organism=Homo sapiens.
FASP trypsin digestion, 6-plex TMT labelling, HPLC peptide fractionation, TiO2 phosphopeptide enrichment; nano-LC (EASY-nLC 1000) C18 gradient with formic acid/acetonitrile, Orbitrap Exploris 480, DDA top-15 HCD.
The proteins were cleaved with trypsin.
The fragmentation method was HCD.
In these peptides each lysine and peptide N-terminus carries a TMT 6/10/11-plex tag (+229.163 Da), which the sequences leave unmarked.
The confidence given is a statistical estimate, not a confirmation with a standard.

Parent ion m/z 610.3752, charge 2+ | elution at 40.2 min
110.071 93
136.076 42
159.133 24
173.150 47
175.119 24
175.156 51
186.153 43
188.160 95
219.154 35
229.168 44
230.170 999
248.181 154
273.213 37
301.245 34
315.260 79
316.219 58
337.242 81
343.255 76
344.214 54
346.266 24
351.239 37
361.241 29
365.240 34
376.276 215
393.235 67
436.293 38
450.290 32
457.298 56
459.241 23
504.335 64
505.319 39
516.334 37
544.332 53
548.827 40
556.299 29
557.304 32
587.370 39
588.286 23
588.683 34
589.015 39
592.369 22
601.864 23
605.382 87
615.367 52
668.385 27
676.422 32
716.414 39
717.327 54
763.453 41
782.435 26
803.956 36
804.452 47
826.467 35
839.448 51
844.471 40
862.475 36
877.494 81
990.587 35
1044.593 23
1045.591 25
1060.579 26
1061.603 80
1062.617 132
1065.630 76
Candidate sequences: {"LNSATQK": "near certain, 99%"}
PTMs: only the fixed ones
Molecular formula: C47[13C]8H96N12[15N]2O16
Theoretical neutral mass: 1218.7338 Da
Error: +1.7 ppm
Neutral mass: 1218.736 Da
Fragment ions:
| m/z | ion |
|---|---|
| 230.17 | intact tag |
| 315.26 | a1 |
| 343.26 | b1 |
| 376.28 | y1 |
| 457.30 | b2 |
| 504.34 | y2 |
| 516.33 | a3 |
| 544.33 | b3 |
| 587.37 | y3-H2O |
| 601.86 | parent-NH3(2+) |
| 605.38 | y3 |
| 615.37 | b4 |
| 676.42 | y4 |
| 716.41 | b5 |
| 763.45 | y5 |
| 826.47 | b6-H2O |
| 844.47 | b6 |
| 877.49 | y6 |